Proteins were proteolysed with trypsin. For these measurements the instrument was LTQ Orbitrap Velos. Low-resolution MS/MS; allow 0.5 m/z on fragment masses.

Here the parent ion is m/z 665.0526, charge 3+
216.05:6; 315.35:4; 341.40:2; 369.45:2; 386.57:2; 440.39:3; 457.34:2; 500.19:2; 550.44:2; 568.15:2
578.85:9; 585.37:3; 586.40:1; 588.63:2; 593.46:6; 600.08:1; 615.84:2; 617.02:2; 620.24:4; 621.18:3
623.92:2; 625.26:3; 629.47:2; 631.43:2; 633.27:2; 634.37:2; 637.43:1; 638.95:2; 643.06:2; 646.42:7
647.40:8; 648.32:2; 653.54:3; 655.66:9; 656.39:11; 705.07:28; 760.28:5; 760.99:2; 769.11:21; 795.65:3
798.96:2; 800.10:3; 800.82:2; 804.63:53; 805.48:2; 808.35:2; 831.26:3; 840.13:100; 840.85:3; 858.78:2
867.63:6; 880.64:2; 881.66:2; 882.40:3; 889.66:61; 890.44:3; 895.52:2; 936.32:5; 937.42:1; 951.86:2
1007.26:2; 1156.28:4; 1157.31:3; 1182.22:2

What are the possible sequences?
{"TNVAAQPIVDRPLKTELK": "almost certain"}

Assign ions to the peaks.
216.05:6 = b2; 315.35:4 = b3; 341.40:2 = unknown; 369.45:2 = unknown; 386.57:2 = unknown; 440.39:3 = b5-NH3; 457.34:2 = unknown; 500.19:2 = unknown; 550.44:2 = unknown; 568.15:2 = unknown
578.85:9 = b16+++; 585.37:3 = b6; 586.40:1 = b6 13C; 588.63:2 = unknown; 593.46:6 = unknown; 600.08:1 = unknown; 615.84:2 = unknown; 617.02:2 = unknown; 620.24:4 = unknown; 621.18:3 = unknown
623.92:2 = unknown; 625.26:3 = unknown; 629.47:2 = unknown; 631.43:2 = unknown; 633.27:2 = unknown; 634.37:2 = unknown; 637.43:1 = unknown; 638.95:2 = unknown; 643.06:2 = unknown; 646.42:7 = unknown
647.40:8 = y11-H2O++; 648.32:2 = unknown; 653.54:3 = unknown; 655.66:9 = unknown; 656.39:11 = y11++; 705.07:28 = y12++; 760.28:5 = unknown; 760.99:2 = unknown; 769.11:21 = y13++; 795.65:3 = b8
798.96:2 = unknown; 800.10:3 = unknown; 800.82:2 = unknown; 804.63:53 = y14++; 805.48:2 = unknown; 808.35:2 = unknown; 831.26:3 = unknown; 840.13:100 = y15++; 840.85:3 = unknown; 858.78:2 = unknown
867.63:6 = b16++; 880.64:2 = unknown; 881.66:2 = unknown; 882.40:3 = unknown; 889.66:61 = y16++; 890.44:3 = unknown; 895.52:2 = unknown; 936.32:5 = unknown; 937.42:1 = unknown; 951.86:2 = unknown
1007.26:2 = unknown; 1156.28:4 = unknown; 1157.31:3 = unknown; 1182.22:2 = unknown

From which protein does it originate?
Calponin-homology (CH) domain-containing protein (BEMITA_LOCUS11380, A0A9P0CGX5), residues 9942 to 9959.

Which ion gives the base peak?
Ion: y15++. m/z: 840.13. Corresponds to the last 15 residues (AAQPIVDRPLKTELK), charge 2+.

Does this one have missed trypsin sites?
Missed sites: 1, after K14.

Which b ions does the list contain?
b2, b3, b6, b8 and b16.